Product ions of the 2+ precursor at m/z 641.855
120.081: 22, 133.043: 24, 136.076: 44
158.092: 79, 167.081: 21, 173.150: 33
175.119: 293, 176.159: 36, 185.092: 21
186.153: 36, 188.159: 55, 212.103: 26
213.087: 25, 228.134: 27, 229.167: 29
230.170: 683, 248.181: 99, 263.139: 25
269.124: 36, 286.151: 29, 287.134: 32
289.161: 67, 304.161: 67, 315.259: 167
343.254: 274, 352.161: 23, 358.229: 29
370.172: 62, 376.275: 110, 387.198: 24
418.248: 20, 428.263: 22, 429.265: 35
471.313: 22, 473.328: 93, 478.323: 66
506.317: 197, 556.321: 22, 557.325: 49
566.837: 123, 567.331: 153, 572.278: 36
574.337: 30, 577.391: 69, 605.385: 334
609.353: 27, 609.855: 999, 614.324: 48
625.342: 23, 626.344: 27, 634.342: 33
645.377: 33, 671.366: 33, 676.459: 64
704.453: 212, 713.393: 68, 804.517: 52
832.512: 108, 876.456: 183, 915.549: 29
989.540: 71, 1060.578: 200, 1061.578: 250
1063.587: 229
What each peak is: 136.076 = immonium Y, 158.092 = y1-NH3, 175.119 = y1, 230.170 = tag ion, 286.151 = y2-H2O, 287.134 = y2-NH3, 304.161 = y2, 315.259 = a1, 343.254 = b1, 387.198 = y3-CH4SO, 478.323 = a2, 506.317 = b2, 577.391 = a3, 605.385 = b3, 609.855 = precursor-CH4SO++, 614.324 = y5-CH4SO, 676.459 = a4, 704.453 = b4, 713.393 = y6-CH4SO, 804.517 = a5, 832.512 = b5, 876.456 = y7-CH4SO, 915.549 = b6-CH4SO
Best candidate: [TMT6plex]-LYVVQM[Oxidation]ER (0.99)
Modifications: a TMT 6/10/11-plex tag on the N-terminus and oxidation on M6; Formula: C54[13C]4H96N13[15N]O16S; Bonds covered: 7 of 7; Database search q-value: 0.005; Stretches of unproven order: none

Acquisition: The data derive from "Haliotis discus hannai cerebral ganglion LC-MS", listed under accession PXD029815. The sample is from Haliotis discus hannai. The study asks why abalone movement behaviour differs between day and night. Cerebral ganglia of Haliotis discus hannai were collected at midnight (group D) and noon (group L) and compared by TMT quantitative proteomics; the labelled peptide mix was fractionated into 10 fractions, each run once. Sample details: run type: fraction series; material: cerebral ganglion; time of day: 00:00 (group D) and 12:00 (group L) mixed in TMT set. Digested with trypsin. The instrument in this experiment was LTQ FT; ions were fragmented by HCD.